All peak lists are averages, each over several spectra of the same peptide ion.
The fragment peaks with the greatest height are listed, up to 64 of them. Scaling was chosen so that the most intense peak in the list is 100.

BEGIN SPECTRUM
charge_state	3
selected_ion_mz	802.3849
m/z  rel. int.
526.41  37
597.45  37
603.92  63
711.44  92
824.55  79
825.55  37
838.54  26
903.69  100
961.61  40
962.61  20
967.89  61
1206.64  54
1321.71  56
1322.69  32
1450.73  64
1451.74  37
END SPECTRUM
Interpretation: SAAQLELEIEDMGGHLNAYTSR, 90%
PTMs: none
Molecular formula: C101H161N29O37S
Explained intensity: 97%
Bond coverage: 10 of 21
Fragment matches: y4 at 526.41, y5 at 597.45, y11^2+ at 603.92, y6 at 711.44, y7 at 824.55, y7 isotope at 825.55, y16^2+ at 903.69, y8 at 961.61, y8 isotope at 962.61, y17^2+ at 967.89, y11 at 1206.64, y12 at 1321.71, y12 isotope at 1322.69, y13 at 1450.73, y13 isotope at 1451.74

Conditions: Source species: Zea mays. Acquired with HCD fragmentation. Fragments were measured at unit resolution, so match them within 0.5 m/z.